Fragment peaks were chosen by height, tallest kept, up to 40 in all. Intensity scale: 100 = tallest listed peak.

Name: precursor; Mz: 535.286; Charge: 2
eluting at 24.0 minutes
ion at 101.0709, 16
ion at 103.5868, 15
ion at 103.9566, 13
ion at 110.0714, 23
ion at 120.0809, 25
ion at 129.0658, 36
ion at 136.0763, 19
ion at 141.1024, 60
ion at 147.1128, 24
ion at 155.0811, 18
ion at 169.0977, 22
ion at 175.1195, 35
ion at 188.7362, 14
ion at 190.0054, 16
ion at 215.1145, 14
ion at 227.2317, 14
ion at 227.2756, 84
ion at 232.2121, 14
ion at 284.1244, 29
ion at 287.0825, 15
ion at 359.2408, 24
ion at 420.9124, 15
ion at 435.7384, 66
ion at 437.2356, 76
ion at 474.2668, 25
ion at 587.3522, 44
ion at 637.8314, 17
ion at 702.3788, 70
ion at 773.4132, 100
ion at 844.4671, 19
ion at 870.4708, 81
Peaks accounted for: 773.4132 (y(7)) | 870.4708 (y(8)) | 702.3788 (y(6)) | 435.7384 (y(8)++) | 141.1024 (int(AP-CO)) | 587.3522 (y(5)) | 129.0658 (b(2)) | 175.1195 (y(1)) | 284.1244 (int(PAD)) | 474.2668 (y(4)) | 359.2408 (y(3)) | 169.0977 (int(AP)) | 101.0709 (a(2))
First choice: AGAPADIDAIR
How sure: very strong
Elemental formula: C45H76N14O16
Backbone bonds with an ion: 8 of 10
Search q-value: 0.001
Neutral mass: 1068.557 Da
Specificity: one end was not made by the enzyme
Stretches of unproven order: A1-G2, A9-I10

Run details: The proteins had been digested by trypsin. Spectra were acquired by HCD fragmentation.